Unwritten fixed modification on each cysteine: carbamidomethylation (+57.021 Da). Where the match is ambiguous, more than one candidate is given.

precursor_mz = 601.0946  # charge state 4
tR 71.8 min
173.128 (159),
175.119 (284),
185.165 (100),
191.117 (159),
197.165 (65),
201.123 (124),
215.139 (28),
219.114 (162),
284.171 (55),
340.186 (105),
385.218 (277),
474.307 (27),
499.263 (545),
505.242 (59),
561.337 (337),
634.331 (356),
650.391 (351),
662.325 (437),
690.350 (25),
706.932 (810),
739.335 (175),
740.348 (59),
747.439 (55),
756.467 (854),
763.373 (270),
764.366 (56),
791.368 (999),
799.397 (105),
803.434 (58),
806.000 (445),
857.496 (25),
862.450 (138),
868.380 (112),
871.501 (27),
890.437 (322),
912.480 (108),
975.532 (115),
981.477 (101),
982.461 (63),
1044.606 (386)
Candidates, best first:
* RIDNYEVVIVRPLSSVSSLVR, high, 99%
Mods: none
Chemical formula: C106H181N31O32
Monoisotopic mass: 2400.3489 Da
Mass error: +0.2 ppm
Explained intensity: 79%
Bonds covered: 12 of 20
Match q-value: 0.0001
Precursor neutral mass: 2400.349 Da
Marked peaks: {"internal LS-CO": 173.128, "y1+": 175.119, "internal LS": 201.123, "b3+": 385.218, "y4+": 474.307, "b4+": 499.263, "y5+": 561.337, "a5+": 634.331, "y12++": 650.391, "b5+": 662.325, "y13++": 706.932, "y7+": 747.439, "y14++": 756.467, "a6+": 763.373, "b6+": 791.368, "y15++": 806.000, "b7+": 890.437, "y10+": 1044.606}

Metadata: Organism of origin: Arabidopsis thaliana. Sample conditions: strain: Col-0; material: roots; treatment: naphthyl acetic acid; dose: 5 µM; time: 3 days after treatment (17 days growth); medium: 0.3x Murashige and Skoog, 1% sucrose, liquid; extract: anti-GFP co-immunoprecipitation of crosslinked microsomes. Proteins were digested with trypsin. Instrument = Q Exactive.